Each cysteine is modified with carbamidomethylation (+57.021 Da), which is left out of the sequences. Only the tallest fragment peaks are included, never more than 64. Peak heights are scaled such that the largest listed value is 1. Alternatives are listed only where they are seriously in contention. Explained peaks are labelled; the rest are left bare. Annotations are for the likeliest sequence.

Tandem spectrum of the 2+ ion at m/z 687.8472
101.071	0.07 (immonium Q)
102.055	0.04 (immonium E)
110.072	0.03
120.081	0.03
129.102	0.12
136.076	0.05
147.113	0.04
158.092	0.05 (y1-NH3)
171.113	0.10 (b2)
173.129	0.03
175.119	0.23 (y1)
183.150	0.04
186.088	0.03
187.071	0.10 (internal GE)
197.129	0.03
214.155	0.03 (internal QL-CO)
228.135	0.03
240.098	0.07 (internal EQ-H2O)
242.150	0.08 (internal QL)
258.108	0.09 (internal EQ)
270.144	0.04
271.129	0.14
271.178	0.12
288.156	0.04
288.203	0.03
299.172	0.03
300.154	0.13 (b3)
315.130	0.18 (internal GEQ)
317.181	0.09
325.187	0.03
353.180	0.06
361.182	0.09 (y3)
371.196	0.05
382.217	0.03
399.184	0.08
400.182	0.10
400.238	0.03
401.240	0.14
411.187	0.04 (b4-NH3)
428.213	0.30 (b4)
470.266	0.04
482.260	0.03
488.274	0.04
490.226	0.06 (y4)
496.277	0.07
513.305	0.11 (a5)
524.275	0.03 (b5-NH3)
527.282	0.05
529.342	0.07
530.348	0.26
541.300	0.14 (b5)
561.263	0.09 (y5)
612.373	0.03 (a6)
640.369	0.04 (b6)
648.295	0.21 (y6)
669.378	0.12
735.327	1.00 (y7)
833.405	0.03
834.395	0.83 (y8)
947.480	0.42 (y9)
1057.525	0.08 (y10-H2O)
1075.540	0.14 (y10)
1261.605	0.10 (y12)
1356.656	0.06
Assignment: LGEQLVSSAEGT(fo)R
Assignment confidence: 0.90
Mods: formylation on T12 | Monoisotopic mass: 1373.6787 Da | Share of listed intensity explained: 69% | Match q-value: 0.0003 | Order taken from the database: G11-T12

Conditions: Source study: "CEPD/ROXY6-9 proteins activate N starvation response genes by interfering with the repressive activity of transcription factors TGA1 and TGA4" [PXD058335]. Source organism: Arabidopsis thaliana. Sample details: strain: Col-0; material: root; treatment: biotin 150 µM, 1 h; extract: streptavidin pull-down of biotinylated proteins. Protein cleavage by trypsin. Measurements were performed with Q Exactive HF as the instrument. The peak lists were processed by MaxQuant, which moves fragments of known charge to their 1+ m/z.